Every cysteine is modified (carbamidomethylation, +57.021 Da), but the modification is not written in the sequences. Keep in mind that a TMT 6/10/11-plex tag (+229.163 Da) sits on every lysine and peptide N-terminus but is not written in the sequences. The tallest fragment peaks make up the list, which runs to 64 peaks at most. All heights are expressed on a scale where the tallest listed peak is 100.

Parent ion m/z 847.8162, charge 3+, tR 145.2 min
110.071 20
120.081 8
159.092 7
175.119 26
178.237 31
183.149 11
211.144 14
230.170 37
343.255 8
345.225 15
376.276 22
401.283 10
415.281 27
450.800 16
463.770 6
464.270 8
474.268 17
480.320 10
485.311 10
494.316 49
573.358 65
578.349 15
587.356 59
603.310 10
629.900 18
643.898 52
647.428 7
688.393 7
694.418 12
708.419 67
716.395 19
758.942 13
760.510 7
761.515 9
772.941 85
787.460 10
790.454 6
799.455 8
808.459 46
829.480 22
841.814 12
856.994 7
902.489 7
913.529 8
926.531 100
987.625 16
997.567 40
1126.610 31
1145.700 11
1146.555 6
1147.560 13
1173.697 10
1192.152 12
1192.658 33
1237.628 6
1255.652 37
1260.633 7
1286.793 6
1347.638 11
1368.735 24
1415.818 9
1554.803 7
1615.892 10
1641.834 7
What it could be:
  LKEASWLEEAPLLEEAVR - 0.99
PTMs: only the fixed ones
Precursor mass error: +0.5 ppm
Share of listed intensity explained: 70%
Cleavages seen: 15 of 17
Protein's organism: Felis catus
Assignments:
- 175.12: y1 +R
- 345.23: y3 +AV
- 474.27: y4 +E
- 603.31: y5 +E
- 716.40: y6 +L
- 829.48: y7 +L
- 926.53: y8 +P
- 463.77: y8++
- 997.57: y9 +A
- 1126.61: y10 +E
- 1255.65: y11 +E
- 1368.74: y12 +L
- 343.26: b1 +L
- 415.28: b3++ +KE
- 450.80: b4++ +A
- 987.63: b5 +S
- 494.32: b5++
- 1173.70: b6 +W
- 587.36: b6++
- 1286.79: b7 +L
- 643.90: b7++
- 1415.82: b8 +E
- 708.42: b8++
- 772.94: b9++ +E
- 808.46: b10++ +A
- 913.53: b12++ +PL
- 485.31: b5-H2O++
- 578.35: b6-H2O++
- 799.46: b10-H2O++
- 841.81: prec-H2O+++
- 183.15: int. PL-CO
- 211.14: int. PL
- 159.09: imm W
- 230.17: intact tag

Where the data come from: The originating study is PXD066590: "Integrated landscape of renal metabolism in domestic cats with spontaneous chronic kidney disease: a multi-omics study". The sample is from Felis catus. Tissue bead-beaten in RIPA, spiked with beta-lactoglobulin, reduced, alkylated, acetone precipitated, trypsin/Lys-C digested, TMT 6-plex labelled, pooled, RP and SCX cleaned; nanoLC-MS/MS on Orbitrap Fusion Lumos, three injections per TMT set. Enzyme: trypsin. The instrument in this experiment was Orbitrap Fusion Lumos.